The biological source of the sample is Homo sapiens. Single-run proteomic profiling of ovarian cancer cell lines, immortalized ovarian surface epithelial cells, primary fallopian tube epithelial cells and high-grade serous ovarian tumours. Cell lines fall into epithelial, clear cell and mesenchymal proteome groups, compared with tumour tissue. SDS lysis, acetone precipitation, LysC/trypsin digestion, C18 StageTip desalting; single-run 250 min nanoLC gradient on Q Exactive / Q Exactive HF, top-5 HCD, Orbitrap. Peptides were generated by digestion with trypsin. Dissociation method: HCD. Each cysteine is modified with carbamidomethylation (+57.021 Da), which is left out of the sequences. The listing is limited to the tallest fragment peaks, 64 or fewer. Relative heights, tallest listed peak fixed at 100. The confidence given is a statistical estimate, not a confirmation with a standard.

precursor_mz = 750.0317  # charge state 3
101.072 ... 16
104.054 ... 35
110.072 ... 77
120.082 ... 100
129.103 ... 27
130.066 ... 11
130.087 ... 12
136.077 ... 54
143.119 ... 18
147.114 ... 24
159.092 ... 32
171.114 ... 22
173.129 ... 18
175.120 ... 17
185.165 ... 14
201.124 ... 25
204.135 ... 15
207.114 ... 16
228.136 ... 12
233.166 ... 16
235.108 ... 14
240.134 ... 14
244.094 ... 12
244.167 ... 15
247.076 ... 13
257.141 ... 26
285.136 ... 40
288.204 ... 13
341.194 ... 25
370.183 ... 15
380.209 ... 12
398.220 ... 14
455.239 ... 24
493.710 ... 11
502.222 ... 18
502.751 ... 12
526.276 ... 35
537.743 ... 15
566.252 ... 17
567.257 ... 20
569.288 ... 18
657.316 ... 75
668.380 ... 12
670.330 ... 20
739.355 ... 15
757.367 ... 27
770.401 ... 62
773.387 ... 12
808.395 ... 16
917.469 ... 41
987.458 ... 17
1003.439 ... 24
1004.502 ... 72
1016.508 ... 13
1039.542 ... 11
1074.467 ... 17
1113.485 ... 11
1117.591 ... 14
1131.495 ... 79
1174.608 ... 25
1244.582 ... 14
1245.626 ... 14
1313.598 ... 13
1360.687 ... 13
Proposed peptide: HFIGNTSMDAGLSFIMANHGK, probability 0.99
Mods: none | Error: +7.5 ppm | Bond coverage: 18 of 20 | Organism: Homo sapiens
Peak assignments: 147.114 y1 | 204.135 y2 | 341.194 y3 | 526.276 y5 | 657.316 y6 | 770.401 y7 | 917.469 y8 | 1004.502 y9 | 502.751 y9++ | 1117.591 y10 | 1174.608 y11 | 1360.687 y13 | 285.136 b2 | 398.220 b3 | 455.239 b4 | 569.288 b5 | 670.330 b6 | 757.367 b7 | 1003.439 b9 | 502.222 b9++ | 1074.467 b10 | 537.743 b10++ | 1131.495 b11 | 566.252 b11++ | 1244.582 b12 | 129.103 y1-H2O | 130.087 y1-NH3 | 380.209 b3-H2O | 739.355 b7-H2O | 370.183 b7-H2O++ | 493.710 b9-NH3++ | 1113.485 b11-H2O | 1313.598 b13-H2O | 257.141 a2 | 143.119 int IG-CO | 171.114 int IG | 173.129 int LS-CO | 201.124 int LS | 207.114 int SF-CO | 235.108 int SF | 244.094 int DAG | 247.076 int MD | 104.054 Imm-M | 110.072 Imm-H | 120.082 Imm-F